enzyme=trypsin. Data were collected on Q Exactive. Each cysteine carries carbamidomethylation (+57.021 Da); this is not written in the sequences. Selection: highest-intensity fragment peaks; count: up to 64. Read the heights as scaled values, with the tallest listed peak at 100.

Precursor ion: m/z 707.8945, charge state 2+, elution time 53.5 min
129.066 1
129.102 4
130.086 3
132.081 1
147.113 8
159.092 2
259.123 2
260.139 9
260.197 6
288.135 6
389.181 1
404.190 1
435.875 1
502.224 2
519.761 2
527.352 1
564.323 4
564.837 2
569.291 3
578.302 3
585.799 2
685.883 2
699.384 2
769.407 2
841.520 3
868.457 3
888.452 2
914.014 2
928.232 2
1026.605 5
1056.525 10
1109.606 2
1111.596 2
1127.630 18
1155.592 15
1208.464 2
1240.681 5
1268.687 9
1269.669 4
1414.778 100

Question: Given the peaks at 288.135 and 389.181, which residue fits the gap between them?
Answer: It works out to 101.046, which fits threonine (T) (residue mass 101.048).

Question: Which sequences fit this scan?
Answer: TWTGQGRTPAVIK
Reliability: very high

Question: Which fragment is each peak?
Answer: 147.113 (y1); 260.197 (y2); 527.352 (y5); 841.520 (y8); 1026.605 (y10); 564.323 (y11++); 288.135 (b2); 389.181 (b3); 1056.525 (b10); 1155.592 (b11); 578.302 (b11++); 1268.687 (b12); 129.102 (y1-H2O); 130.086 (y1-NH3); 519.761 (b10-H2O++); 569.291 (b11-H2O++); 260.139 (a2); 1240.681 (a12); 699.384 (precursor-NH3++); 1414.778 (precursor); 159.092 (imm W)

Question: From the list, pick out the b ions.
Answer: b2, b3, b10, b11 and b12.

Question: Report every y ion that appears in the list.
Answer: y1, y2, y5, y8, y10 and y11.

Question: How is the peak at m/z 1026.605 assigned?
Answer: The peak at m/z 1026.605 is assigned to y10, which represents the last 10 residues (GQGRTPAVIK), charge 1+.

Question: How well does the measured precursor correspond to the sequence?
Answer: The computed m/z is 707.8937; the error is therefore +1.1 ppm.